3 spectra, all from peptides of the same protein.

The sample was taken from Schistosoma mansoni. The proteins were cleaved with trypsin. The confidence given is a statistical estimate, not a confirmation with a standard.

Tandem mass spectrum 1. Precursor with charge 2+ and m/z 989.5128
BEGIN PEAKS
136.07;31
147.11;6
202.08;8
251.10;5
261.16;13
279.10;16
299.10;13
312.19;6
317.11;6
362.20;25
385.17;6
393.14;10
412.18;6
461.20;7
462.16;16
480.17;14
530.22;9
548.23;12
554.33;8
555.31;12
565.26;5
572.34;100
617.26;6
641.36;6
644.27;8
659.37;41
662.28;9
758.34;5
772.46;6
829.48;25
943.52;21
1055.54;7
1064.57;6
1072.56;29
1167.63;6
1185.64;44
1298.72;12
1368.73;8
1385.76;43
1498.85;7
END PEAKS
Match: YDNSLSILENGLSPLTNK
Conf.: very high, 99%
Labelled peaks:
m/z 147.11: y1
m/z 202.08: int. NS
m/z 251.10: a2
m/z 261.16: y2
m/z 279.10: b2
m/z 299.10: int. DNS-H2O
m/z 312.19: int. PLT
m/z 317.11: int. DNS
m/z 362.20: y3
m/z 393.14: b3
m/z 462.16: b4-H2O
m/z 480.17: b4
m/z 554.33: y5-H2O
m/z 555.31: y5-NH3
m/z 572.34: y5
m/z 641.36: y6-H2O
m/z 659.37: y6
m/z 662.28: b6-H2O
m/z 772.46: y7
m/z 829.48: y8
m/z 943.52: y9
m/z 1055.54: y10-NH3
m/z 1072.56: y10
m/z 1167.63: y11-H2O
m/z 1185.64: y11
m/z 1298.72: y12
m/z 1368.73: y13-NH3
m/z 1385.76: y13
m/z 1498.85: y14

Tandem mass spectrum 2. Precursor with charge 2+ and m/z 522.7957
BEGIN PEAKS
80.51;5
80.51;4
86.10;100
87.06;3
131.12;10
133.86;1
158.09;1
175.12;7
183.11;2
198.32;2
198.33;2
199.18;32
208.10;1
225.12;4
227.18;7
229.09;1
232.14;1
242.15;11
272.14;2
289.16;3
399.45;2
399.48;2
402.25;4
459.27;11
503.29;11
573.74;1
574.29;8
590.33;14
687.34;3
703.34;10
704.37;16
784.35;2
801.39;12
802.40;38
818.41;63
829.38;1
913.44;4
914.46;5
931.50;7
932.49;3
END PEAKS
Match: LLNNSTLNR
Conf.: very high, 99%
Labelled peaks:
m/z 86.10: Imm-L/I
m/z 87.06: Imm-N
m/z 158.09: y1-NH3
m/z 175.12: y1
m/z 199.18: a2
m/z 227.18: b2
m/z 229.09: int. NN
m/z 272.14: y2-NH3
m/z 289.16: y2
m/z 402.25: y3
m/z 503.29: y4
m/z 590.33: y5
m/z 687.34: y6-NH3
m/z 704.37: y6
m/z 801.39: y7-NH3
m/z 818.41: y7
m/z 914.46: y8-NH3
m/z 931.50: y8
Another precursor seems to contribute: LQVEDVQGR [z=2] - y2 232.14, b2 242.15, y4 459.27, y5 574.29, y6 703.34, y7 802.40

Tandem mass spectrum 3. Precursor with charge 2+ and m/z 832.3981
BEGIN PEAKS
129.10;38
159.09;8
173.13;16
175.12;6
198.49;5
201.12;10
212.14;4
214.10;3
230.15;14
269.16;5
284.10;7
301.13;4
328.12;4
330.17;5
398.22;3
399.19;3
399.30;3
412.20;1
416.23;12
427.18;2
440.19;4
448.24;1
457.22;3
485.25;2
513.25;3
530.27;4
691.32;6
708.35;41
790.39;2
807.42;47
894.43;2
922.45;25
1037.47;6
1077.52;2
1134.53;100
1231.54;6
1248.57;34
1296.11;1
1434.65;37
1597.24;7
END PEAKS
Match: TKWNPDDVPYLC[Carbamidomethyl]R
Conf.: very high, 99%
Labelled peaks:
m/z 159.09: Imm-W
m/z 175.12: y1
m/z 212.14: b2-H2O
m/z 230.15: b2
m/z 301.13: int. WN
m/z 328.12: int. PDD
m/z 398.22: b3-H2O
m/z 416.23: b3
m/z 427.18: int. PDDV
m/z 448.24: y3
m/z 513.25: b4-NH3
m/z 530.27: b4
m/z 691.32: y5-NH3
m/z 708.35: y5
m/z 790.39: y6-NH3
m/z 807.42: y6
m/z 922.45: y7
m/z 1037.47: y8
m/z 1134.53: y9
m/z 1231.54: y10-NH3
m/z 1248.57: y10
m/z 1434.65: y11

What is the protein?
Erythrocyte membrane protein, putative (A0A5K4F7L8).